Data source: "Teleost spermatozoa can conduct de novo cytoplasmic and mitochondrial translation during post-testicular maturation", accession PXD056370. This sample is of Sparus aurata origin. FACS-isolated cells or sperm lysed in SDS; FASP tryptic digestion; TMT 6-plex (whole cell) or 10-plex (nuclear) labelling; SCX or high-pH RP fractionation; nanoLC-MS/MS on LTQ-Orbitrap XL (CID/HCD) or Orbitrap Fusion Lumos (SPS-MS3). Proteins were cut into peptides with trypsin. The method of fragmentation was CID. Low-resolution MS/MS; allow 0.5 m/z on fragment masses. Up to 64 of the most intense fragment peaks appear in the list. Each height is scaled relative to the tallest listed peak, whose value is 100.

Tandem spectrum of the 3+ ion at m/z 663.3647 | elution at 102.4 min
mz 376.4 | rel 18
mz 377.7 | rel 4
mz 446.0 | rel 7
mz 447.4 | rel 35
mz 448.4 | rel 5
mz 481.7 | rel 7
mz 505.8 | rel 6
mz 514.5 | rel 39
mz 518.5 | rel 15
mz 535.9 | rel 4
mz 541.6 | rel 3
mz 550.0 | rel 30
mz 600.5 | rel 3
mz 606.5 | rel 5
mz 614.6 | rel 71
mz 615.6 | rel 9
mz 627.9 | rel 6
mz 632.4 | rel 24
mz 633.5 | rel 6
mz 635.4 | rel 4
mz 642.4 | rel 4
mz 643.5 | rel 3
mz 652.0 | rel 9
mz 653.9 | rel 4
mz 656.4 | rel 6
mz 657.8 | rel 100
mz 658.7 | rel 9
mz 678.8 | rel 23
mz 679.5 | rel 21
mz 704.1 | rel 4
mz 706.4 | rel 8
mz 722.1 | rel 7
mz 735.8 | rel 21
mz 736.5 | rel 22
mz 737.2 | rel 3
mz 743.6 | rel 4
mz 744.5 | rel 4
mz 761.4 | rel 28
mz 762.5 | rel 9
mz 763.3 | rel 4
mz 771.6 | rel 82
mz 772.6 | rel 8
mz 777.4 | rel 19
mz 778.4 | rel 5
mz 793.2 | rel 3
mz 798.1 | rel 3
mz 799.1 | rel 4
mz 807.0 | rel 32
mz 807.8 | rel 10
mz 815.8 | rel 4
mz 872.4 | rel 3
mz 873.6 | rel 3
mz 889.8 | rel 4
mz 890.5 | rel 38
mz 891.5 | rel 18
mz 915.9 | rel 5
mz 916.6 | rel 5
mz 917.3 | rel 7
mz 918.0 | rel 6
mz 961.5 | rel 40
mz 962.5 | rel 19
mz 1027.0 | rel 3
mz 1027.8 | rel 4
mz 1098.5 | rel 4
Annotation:
y1 +K[TMT6plex]	376.4
y2 +A	447.4
y3 +A	518.5
y4 +N	632.4
y5 +E	761.4
y7^2 +HE	514.5
y9^2 +LA	606.5
b3 +[TMT6plex]-EYL	635.4
b4 +A	706.4
b5 +A	777.4
b7 +LA	961.5
b9^2 +HE	614.6
b10^2 +E	678.8
b11^2 +N	735.8
b12^2 +A	771.6
b13^2 +A	807.0
y8^2 or b8^2	550.0
y6 or b6	890.5
y2 isotope	448.4
y4 isotope	633.5
y5 isotope	762.5
b5 isotope	778.4
b7 isotope	962.5
Rank 1: [TMT6plex]-EYLAALAHEENAAK[TMT6plex]
Confidence: very high
PTMs: a TMT 6/10/11-plex tag on the N-terminus and a TMT 6/10/11-plex tag on K14
Calculated monoisotopic mass: 1987.0780 Da
Cleavages seen: 9 of 13
Organism: Sparus aurata
Observed mass: 1987.072 Da
Order not shown by the fragments: E1-L3, L6-A7, H8-E9